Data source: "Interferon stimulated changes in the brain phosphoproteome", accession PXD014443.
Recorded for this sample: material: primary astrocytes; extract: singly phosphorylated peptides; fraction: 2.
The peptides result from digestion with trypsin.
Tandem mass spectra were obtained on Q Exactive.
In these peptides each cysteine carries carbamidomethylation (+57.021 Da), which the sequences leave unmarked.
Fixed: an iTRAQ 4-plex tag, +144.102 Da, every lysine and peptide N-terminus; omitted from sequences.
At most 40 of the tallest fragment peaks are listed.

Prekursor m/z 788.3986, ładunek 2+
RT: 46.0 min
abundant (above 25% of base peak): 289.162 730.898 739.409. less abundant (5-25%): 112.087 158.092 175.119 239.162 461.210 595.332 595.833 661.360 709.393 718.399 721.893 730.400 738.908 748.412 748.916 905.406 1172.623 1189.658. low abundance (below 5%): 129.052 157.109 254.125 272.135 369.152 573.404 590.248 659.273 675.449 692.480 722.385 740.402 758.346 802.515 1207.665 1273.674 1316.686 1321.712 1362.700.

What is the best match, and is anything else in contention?
1) KRFVS(ph)EGDGGR - 0.99

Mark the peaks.
y1 +R 175.119; y3 +GG 289.162; y5 +GD 461.210; y6 +E 590.248; b2 +KR 573.404; b7 1172.623; y1-H2O 157.109; y1-NH3 158.092; y3-NH3 272.135; y7-H3PO4 659.273; y8-H3PO4 758.346; y9-H3PO4 905.406; b4-NH3 802.515; b8-H3PO4 1189.658; b8-H3PO4++ 595.332; a3 692.480; p-H3PO4++ 739.409; imm. R-NH3 112.087; b8-H3PO4++ isotope 595.833